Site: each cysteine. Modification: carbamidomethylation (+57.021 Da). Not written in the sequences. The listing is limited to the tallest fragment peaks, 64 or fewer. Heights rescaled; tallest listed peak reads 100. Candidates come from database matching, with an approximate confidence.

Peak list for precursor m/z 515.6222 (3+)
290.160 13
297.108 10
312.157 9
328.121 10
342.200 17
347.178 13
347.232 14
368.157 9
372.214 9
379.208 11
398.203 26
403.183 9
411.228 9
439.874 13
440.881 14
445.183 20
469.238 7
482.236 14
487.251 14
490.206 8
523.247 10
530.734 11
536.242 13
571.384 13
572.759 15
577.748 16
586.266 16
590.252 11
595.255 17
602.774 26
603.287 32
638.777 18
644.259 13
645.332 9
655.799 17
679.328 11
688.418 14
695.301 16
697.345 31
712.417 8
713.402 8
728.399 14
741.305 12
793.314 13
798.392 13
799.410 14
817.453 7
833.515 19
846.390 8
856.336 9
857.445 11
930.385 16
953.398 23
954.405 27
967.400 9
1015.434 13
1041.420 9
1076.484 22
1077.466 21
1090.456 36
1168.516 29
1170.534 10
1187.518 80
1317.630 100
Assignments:
347.23: y3
688.42: y6
817.45: y7
487.25: b4
728.40: b6
857.45: b7
469.24: b4-H2O
Interpretation: KTQEQLEVLESLK (90%)
Elemental formula: C67H117N17O24 | Calculated mass: 1543.8457 Da | Backbone bonds with an ion: 4 of 12 | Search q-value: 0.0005 | From protein: Huntingtin-interacting protein 1 (HIP1, O00291)

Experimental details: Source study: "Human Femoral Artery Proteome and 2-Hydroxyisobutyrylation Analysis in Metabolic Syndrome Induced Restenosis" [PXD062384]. The sample analysed here came from Homo sapiens. Digest: trypsin. Instrument = timsTOF Pro. These are deconvoluted peaks, so an ion of higher charge, the precursor included, can appear at its 1+ m/z.